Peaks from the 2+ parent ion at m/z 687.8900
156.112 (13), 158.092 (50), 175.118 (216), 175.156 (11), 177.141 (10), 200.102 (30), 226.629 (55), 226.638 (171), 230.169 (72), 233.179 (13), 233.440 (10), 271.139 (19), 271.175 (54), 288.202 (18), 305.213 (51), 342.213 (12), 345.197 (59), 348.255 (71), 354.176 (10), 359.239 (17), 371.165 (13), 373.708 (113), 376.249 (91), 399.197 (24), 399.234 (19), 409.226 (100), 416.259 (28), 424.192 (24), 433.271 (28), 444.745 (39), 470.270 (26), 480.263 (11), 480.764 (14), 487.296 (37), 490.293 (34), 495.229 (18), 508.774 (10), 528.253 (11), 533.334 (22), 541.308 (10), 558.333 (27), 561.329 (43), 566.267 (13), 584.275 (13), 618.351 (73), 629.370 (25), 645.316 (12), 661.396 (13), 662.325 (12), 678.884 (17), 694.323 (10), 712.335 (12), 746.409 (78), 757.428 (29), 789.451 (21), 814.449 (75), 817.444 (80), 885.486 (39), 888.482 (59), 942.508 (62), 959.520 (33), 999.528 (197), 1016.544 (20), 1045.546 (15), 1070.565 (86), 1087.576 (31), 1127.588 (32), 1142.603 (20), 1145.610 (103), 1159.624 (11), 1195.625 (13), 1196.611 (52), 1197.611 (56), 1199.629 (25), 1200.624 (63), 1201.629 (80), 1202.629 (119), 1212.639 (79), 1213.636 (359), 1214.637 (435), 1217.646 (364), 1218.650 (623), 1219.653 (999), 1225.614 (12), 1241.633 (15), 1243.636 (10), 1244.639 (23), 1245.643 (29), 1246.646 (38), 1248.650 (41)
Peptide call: (tmtpro)-AGGAGAGAAAGALR - confident, 99%
Modifications: a TMTpro tag on the N-terminus
Molecular formula: C51[13C]7H100N18[15N]2O18
Monoisotopic mass: 1373.7700 Da
Intensity explained: 27%
From protein: Ryanodine receptor 1 (Ryr1, E9PZQ0)
Residues: 4340-4353
Observed mass: 1373.765 Da
Residues the ladder does not order: A6-G7
Identified fragments:
ion	m/z
y1	175.118
y2	288.202
y3	359.239
y4	416.259
y5	487.296
y6	558.333
y7	629.370
y9	757.428
y10	814.449
y11	885.486
y12	942.508
y13	999.528
b1	376.249
b2	433.271
b3	490.293
b4	561.329
b5	618.351
b7	746.409
b8	817.444
b9	888.482
b10	959.520
b11	1016.544
b12	1087.576
y1-17	158.092
y2-17	271.175
y3-17	342.213
y4-17	399.234
y5-17	470.270
y6-17	541.308
a1	348.255
a4	533.334
a8	789.451
p-18^2	678.884
int(AGA)	200.102
int(AGAA)	271.139
intact tag	305.213

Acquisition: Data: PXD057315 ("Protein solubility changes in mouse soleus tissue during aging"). Sample organism: Mus musculus. Conditions of this sample: run type: fraction series; material: soleus muscle; fraction: 54. Protease for the digest: trypsin. The peptide ions were fragmented by HCD; the mass spectrometer was Orbitrap Exploris 480.